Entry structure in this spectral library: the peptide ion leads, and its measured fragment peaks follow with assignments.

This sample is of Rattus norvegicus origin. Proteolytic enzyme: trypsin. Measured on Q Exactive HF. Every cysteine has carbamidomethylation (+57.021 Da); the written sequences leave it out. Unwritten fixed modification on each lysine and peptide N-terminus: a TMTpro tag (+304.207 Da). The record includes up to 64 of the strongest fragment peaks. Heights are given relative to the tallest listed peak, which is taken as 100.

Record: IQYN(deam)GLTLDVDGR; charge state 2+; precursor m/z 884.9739
[110.0712:3];
[120.0807:3];
[136.0757:2] <immonium Y>;
[158.0924:3] <y1-NH3>;
[175.1189:6] <y1>;
[215.1137:3] <y2-NH3>;
[230.1701:8];
[232.1403:58] <y2>;
[232.1766:3];
[233.1801:5];
[305.2143:12] <whole tag>;
[323.2249:4];
[347.1668:3] <y3>;
[376.2514:5];
[390.3034:12] <a1>;
[418.2982:23] <b1>;
[446.2355:28] <y4>;
[451.3198:9];
[489.3347:2];
[522.3567:5];
[546.3571:10] <b2>;
[548.3741:3];
[561.2626:5] <y5>;
[604.3623:5];
[635.4410:4];
[674.3474:3] <y6>;
[706.4778:3];
[709.4205:4] <b3>;
[775.3939:4] <y7>;
[807.5256:3];
[824.4471:18] <b4>;
[848.4317:8];
[881.4686:9] <b5>;
[945.4995:67] <y9>;
[961.5166:3];
[966.5569:3] <a6>;
[994.5531:8] <b6>;
[1060.5262:7] <y10>;
[1062.5645:5];
[1077.5908:3] <b7-H2O>;
[1095.6012:5] <b7>;
[1115.5897:3];
[1133.5999:5];
[1223.5900:11] <y11>;
[1246.6862:5];
[1317.7246:3];
[1323.7117:9] <b9>;
[1333.6371:3] <y12-H2O>;
[1334.6224:7] <y12-NH3>;
[1351.6488:17] <y12>;
[1376.6666:5];
[1380.6814:4];
[1464.7246:5];
[1536.7570:2];
[1537.8024:7] <b11>;
[1539.7650:4];
[1564.7766:2];
[1590.7761:10];
[1593.7871:13];
[1607.7920:64];
[1611.8057:72];
[1636.7976:8];
[1750.9131:6];
[1768.9309:100] <precursor>
Est. probability: 99%